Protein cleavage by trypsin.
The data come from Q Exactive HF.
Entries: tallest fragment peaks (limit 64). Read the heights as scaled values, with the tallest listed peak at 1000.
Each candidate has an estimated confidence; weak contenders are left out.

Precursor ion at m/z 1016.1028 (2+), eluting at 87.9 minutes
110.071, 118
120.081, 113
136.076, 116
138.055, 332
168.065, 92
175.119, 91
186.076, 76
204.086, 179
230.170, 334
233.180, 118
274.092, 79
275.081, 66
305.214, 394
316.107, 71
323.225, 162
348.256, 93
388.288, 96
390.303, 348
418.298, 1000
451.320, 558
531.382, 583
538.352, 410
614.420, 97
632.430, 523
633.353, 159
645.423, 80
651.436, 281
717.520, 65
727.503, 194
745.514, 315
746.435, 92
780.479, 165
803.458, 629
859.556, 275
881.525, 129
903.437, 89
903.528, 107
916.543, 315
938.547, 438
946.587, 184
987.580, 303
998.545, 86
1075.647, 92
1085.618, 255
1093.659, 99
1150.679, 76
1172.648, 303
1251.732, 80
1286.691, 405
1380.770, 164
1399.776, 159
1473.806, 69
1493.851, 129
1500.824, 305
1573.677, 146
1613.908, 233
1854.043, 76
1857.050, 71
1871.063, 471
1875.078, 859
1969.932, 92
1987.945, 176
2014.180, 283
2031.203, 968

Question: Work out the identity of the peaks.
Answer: y1 at 451.320; y2 at 538.352; y3 at 651.436; y4 at 780.479; y5 at 881.525; y6 at 938.547; y7 at 1085.618; y8 at 1172.648; y9 at 1286.691; y10 at 1399.776; y11 at 1500.824; y12 at 1613.908; b1 at 418.298; b2 at 531.382; b3 at 632.430; b4 at 745.514; b5 at 859.556; b6 at 946.587; b7 at 1093.659; b8 at 1150.679; b9 at 1251.732; b10 at 1380.770; b11 at 1493.851; b3-18 at 614.420; b4-18 at 727.503; b7-18 at 1075.647; a1 at 390.303; a4 at 717.520; precursor at 2031.203; imm F at 120.081; cleaved tag at 305.214

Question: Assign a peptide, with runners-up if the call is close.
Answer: [+304.2071]-IITINSFGTELSK[+304.2071] (confidence 95%); alternatively [+304.2071]-IITLNSFGTELSK[+304.2071] (confidence 5%)
The I/L forms fit the peaks equally well.